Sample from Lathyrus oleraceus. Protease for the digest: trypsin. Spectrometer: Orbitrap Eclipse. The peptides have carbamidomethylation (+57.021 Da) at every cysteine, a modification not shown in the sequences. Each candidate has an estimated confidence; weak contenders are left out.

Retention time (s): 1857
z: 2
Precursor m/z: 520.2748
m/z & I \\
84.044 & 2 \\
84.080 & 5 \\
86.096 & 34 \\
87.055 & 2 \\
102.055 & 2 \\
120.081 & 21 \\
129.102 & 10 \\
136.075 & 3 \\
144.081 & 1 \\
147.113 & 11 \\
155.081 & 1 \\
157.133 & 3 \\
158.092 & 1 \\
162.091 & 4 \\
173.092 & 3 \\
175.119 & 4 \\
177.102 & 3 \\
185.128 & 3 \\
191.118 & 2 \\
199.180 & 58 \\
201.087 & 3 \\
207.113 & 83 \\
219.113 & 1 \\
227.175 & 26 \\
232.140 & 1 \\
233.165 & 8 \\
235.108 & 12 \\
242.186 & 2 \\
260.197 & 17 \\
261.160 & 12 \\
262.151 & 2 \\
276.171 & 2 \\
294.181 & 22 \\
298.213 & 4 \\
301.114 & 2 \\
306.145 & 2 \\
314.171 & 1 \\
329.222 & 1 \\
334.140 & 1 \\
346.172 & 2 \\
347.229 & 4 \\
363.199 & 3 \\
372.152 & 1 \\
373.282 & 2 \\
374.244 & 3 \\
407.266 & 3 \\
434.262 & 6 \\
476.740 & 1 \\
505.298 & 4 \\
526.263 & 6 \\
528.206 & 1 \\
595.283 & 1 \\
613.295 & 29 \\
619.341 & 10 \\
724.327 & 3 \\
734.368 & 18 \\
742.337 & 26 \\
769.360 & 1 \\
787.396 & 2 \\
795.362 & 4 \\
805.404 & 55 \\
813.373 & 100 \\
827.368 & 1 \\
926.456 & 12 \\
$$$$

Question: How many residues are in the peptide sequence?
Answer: It has 9 residues.

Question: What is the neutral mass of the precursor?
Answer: First m/z − 1.00728, then × 2: 1038.535 Da.

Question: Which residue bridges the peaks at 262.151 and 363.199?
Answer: Measured gap 101.048 versus residue mass 101.048: a match to threonine (T).

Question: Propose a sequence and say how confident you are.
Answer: LLAESYTSR, probability 0.99

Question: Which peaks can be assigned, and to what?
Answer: imm E-H2O 84.044, imm L/I 86.096, imm E 102.055, imm Y 136.075, LA-CO internal 157.133, y1-NH3 158.092, AE-CO internal 173.092, y1 175.119, LA internal 185.128, a2 199.180, AE internal 201.087, b2 227.175, y2 262.151, b3 298.213, LAE internal 314.171, y3-NH3 346.172, y3 363.199, y4 526.263, y5-H2O 595.283, y5 613.295, y6-H2O 724.327, y6 742.337, y7-H2O 795.362, y7 813.373, y8 926.456
Probably co-isolated: SFADNASSLK/2 at m/z 520.26, with y1 147.113, b2 235.108, y2 260.197, b3 306.145, y3 347.229, y4 434.262, y5 505.298, y6 619.341, y7 734.368, y8 805.404